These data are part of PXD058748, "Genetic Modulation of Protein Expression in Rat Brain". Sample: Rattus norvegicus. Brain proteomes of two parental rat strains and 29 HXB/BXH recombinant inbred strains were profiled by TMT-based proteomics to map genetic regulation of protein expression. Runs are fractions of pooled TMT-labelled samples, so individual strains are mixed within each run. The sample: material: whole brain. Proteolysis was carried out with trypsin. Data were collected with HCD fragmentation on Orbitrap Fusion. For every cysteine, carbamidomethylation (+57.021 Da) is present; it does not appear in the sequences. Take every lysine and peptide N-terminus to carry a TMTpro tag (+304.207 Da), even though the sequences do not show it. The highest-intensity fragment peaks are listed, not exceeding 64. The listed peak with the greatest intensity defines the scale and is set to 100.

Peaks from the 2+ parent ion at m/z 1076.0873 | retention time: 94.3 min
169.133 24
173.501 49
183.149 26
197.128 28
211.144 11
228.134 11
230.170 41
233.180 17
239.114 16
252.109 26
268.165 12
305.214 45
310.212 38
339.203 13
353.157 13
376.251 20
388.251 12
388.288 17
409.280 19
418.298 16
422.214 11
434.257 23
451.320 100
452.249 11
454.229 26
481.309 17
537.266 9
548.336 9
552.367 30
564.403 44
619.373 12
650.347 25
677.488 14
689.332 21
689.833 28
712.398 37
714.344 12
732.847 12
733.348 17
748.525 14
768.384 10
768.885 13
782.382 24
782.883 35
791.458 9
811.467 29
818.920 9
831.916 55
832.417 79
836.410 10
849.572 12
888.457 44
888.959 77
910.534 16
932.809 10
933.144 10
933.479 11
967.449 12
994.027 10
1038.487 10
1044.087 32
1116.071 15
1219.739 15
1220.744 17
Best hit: M(ox)FDGEMASLTAILK
Conf.: 90%
Chemical formula: C83[13C]14H161N17[15N]4O28S2 | Calculated monoisotopic mass: 2150.1612 Da | Explained intensity: 23% | Protein match: protein-ribulosamine 3-kinase (Fn3krp, F7F739) | Organism: Rattus norvegicus | Neutral mass: 2150.160 Da | Order not shown by the fragments: F2-D3, G4-L9
Fragment matches:
169.133 24 ?
173.501 49 ?
183.149 26 ?
197.128 28 ?
211.144 11 ?
228.134 11 ?
230.170 41 ?
233.180 17 ?
239.114 16 ?
252.109 26 ?
268.165 12 ?
305.214 45 cleaved tag
310.212 38 ?
339.203 13 ?
353.157 13 ?
376.251 20 ?
388.251 12 ?
388.288 17 ?
409.280 19 ?
418.298 16 ?
422.214 11 ?
434.257 23 ?
451.320 100 y1
452.249 11 b1
454.229 26 ?
481.309 17 ?
537.266 9 ?
548.336 9 ?
552.367 30 ?
564.403 44 y2
619.373 12 ?
650.347 25 b3-CH4SO
677.488 14 y3
689.332 21 ?
689.833 28 ?
712.398 37 ?
714.344 12 b3
732.847 12 ?
733.348 17 ?
748.525 14 y4
768.384 10 ?
768.885 13 ?
782.382 24 ?
782.883 35 ?
791.458 9 ?
811.467 29 ?
818.920 9 ?
831.916 55 ?
832.417 79 ?
836.410 10 b5-CH4SO
849.572 12 y5
888.457 44 ?
888.959 77 ?
910.534 16 ?
932.809 10 ?
933.144 10 ?
933.479 11 ?
967.449 12 b6-CH4SO
994.027 10 ?
1038.487 10 b7-CH4SO
1044.087 32 precursor-CH4SO^2
1116.071 15 ?
1219.739 15 ?
1220.744 17 ?